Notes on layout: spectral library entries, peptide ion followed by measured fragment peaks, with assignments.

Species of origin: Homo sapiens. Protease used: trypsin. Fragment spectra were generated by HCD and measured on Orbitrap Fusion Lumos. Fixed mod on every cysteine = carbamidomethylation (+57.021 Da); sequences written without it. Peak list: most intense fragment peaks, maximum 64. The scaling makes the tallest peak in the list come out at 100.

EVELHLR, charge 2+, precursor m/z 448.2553
102.056 | 24 [a1] / 110.072 | 23 [imm(H)] /
116.071 | 2 / 120.081 | 3 /
130.051 | 2 / 138.092 | 4 /
147.077 | 2 / 155.119 | 3 /
156.103 | 6 / 158.093 | 4 [y1-NH3] /
175.120 | 44 [y1] / 183.114 | 73 /
197.130 | 4 / 201.125 | 100 [a2] /
211.109 | 19 [b2-H2O] / 213.136 | 33 /
215.140 | 7 [int EL-CO] / 223.157 | 6 [int LH-CO] /
229.120 | 17 [b2] / 234.125 | 2 /
243.136 | 2 [int EL] / 248.162 | 2 /
251.152 | 14 [int LH] / 262.121 | 2 /
269.678 | 16 [y4 2+] / 271.178 | 5 [y2-NH3] /
288.205 | 45 [y2] / 312.158 | 3 /
325.195 | 23 [y5-H2O 2+] / 334.198 | 7 [y5 2+] /
338.185 | 10 / 340.153 | 9 [b3-H2O] /
358.163 | 4 [b3] / 362.185 | 8 [int ELH-H2O] /
364.237 | 2 [int LHL] / 365.234 | 2 /
380.196 | 12 [int ELH] / 383.735 | 6 [y6 2+] /
390.227 | 3 / 408.238 | 12 [y3-NH3] /
410.207 | 2 / 425.264 | 76 [y3] /
430.246 | 3 / 439.251 | 20 [prec-H2O 2+] /
475.270 | 2 / 482.228 | 2 /
493.281 | 3 [int ELHL] / 521.323 | 4 [y4-NH3] /
535.286 | 3 / 538.349 | 57 [y4] /
548.333 | 2 / 562.302 | 4 /
590.296 | 3 [b5-H2O] / 615.302 | 4 /
632.355 | 4 / 649.381 | 15 [y5-H2O] /
650.373 | 10 [y5-NH3] / 651.367 | 2 /
667.391 | 94 [y5] / 667.492 | 2 /
677.376 | 2 / 713.342 | 2 /
748.365 | 2 / 766.460 | 6 [y6]
Probability: 0.99

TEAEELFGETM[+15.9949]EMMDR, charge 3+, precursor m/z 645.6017
155.082 | 13 / 173.093 | 100 /
175.120 | 25 [y1] / 183.150 | 11 /
185.093 | 8 / 199.181 | 27 /
201.088 | 17 / 203.104 | 30 [a2] /
205.098 | 8 / 207.114 | 9 /
211.145 | 20 / 215.140 | 9 /
227.177 | 15 / 231.099 | 27 [b2] /
233.166 | 7 / 254.151 | 12 /
259.094 | 7 / 288.205 | 13 /
290.151 | 10 [y2] / 293.093 | 14 /
299.141 | 9 / 300.144 | 9 /
302.137 | 11 [b3] / 324.145 | 8 /
330.132 | 22 [int EAE] / 368.163 | 26 /
369.167 | 36 / 421.190 | 18 [y3] /
426.237 | 8 / 431.182 | 9 [b4] /
437.229 | 7 / 443.216 | 8 [int AEEL] /
451.230 | 7 / 454.258 | 8 /
474.234 | 10 / 523.328 | 9 /
528.271 | 22 / 552.232 | 25 [y4] /
560.226 | 8 [b5] / 567.328 | 11 /
582.324 | 20 / 595.325 | 29 /
628.368 | 8 / 655.300 | 9 [b6-H2O] /
673.325 | 9 / 681.276 | 41 [y5] /
690.349 | 17 / 764.314 | 16 [y6-CH4SO] /
802.415 | 7 / 803.427 | 16 /
828.313 | 16 [y6] / 848.471 | 10 /
864.500 | 16 / 865.359 | 16 [y7-CH4SO] /
918.462 | 16 / 929.363 | 13 [y7] /
958.472 | 11 / 1033.418 | 8 /
1051.428 | 20 [y9-CH4SO] / 1055.528 | 11 /
1065.531 | 52 / 1115.428 | 17 [y9] /
1117.647 | 12 / 1198.497 | 9 [y10-CH4SO]
Probability: 0.99

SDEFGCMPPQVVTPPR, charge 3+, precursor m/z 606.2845
157.061 | 13 / 159.092 | 22 /
171.077 | 10 / 175.072 | 14 [a2] /
175.120 | 19 [y1] / 187.145 | 10 /
195.114 | 9 [int PP] / 201.125 | 6 [int VT] /
203.067 | 34 [b2] / 212.140 | 19 /
218.060 | 12 [int GC] / 226.120 | 19 [int PQ] /
228.135 | 7 [int QV] / 244.094 | 14 /
250.087 | 13 / 272.173 | 7 [y2] /
275.082 | 10 / 295.178 | 6 /
323.173 | 39 [int PPQ] / 325.189 | 6 [int PQV] /
332.111 | 33 [b3] / 352.201 | 18 [y3-NH3] /
359.122 | 37 / 364.131 | 9 /
365.131 | 15 [int FGC] / 369.227 | 56 [y3] /
373.222 | 17 / 394.247 | 8 /
422.242 | 17 [int PPQV] / 426.248 | 14 /
438.754 | 8 [y8-NH3 2+] / 447.267 | 20 [y8 2+] /
470.275 | 76 [y4] / 472.206 | 13 /
476.166 | 9 / 479.181 | 8 [b4] /
495.794 | 100 [y9 2+] / 569.345 | 96 [y5] /
578.295 | 7 / 588.281 | 7 /
619.277 | 7 / 620.279 | 8 /
622.337 | 11 / 622.830 | 7 /
668.413 | 77 [y6] / 692.412 | 15 /
696.234 | 14 [b6] / 737.352 | 15 /
738.354 | 36 / 779.447 | 18 [y7-NH3] /
796.473 | 22 [y7] / 809.394 | 12 /
810.395 | 17 / 820.302 | 7 /
827.275 | 17 [b7] / 829.472 | 15 /
893.525 | 65 [y8] / 944.498 | 7 /
990.578 | 49 [y9] / 995.472 | 8 /
996.474 | 21 / 1097.524 | 8 /
1149.440 | 9 [b10] / 1243.648 | 10
Probability: 0.99

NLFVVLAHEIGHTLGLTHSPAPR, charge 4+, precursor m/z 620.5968
171.150 | 6 [int VV-CO] / 183.114 | 14 /
199.145 | 6 [int VV] / 200.140 | 100 [a2] /
219.150 | 22 [int FV-CO] / 228.135 | 28 [b2] /
247.145 | 20 [int FV] / 254.151 | 7 /
332.682 | 8 [y6 2+] / 346.215 | 13 [int FVV] /
375.205 | 29 [b3] / 383.206 | 6 [y7 2+] /
440.264 | 35 [y4] / 451.233 | 5 [int LAHE] /
527.297 | 30 [y5] / 574.333 | 6 /
574.977 | 13 [y16 3+] / 575.316 | 23 [y16 3+ 13C] /
598.655 | 13 [y17 3+] / 603.322 | 7 /
630.346 | 6 / 636.351 | 19 [y18 3+] /
663.372 | 14 / 664.359 | 25 [y6] /
669.373 | 28 [y19 3+] / 672.376 | 11 /
672.868 | 9 / 688.389 | 5 /
696.391 | 6 / 702.395 | 19 [y20 3+] /
728.909 | 12 [y14 2+] / 745.416 | 7 /
745.749 | 11 / 751.419 | 25 [y21 3+] /
751.753 | 39 [y21 3+ 13C] / 765.405 | 21 [y7] /
767.400 | 6 / 784.448 | 14 /
784.926 | 6 / 793.433 | 20 [y15 2+] /
796.440 | 5 / 823.482 | 16 /
853.456 | 6 / 861.960 | 28 [y16 2+] /
878.489 | 8 [y8] / 888.473 | 5 [y17-H2O 2+] /
897.479 | 25 [y17 2+] / 935.510 | 33 [y9] /
940.488 | 6 / 945.514 | 5 [y18-NH3 2+] /
954.020 | 18 [y18 2+] / 986.550 | 6 /
1003.554 | 12 [y19 2+] / 1004.056 | 16 [y19 2+ 13C] /
1008.548 | 7 / 1048.592 | 19 [y10] /
1057.592 | 5 / 1058.577 | 5 /
1076.578 | 5 / 1085.571 | 6 /
1142.596 | 12 / 1149.642 | 12 [y11] /
1343.723 | 8 [y13] / 1456.800 | 5 [y14]
Probability: 0.99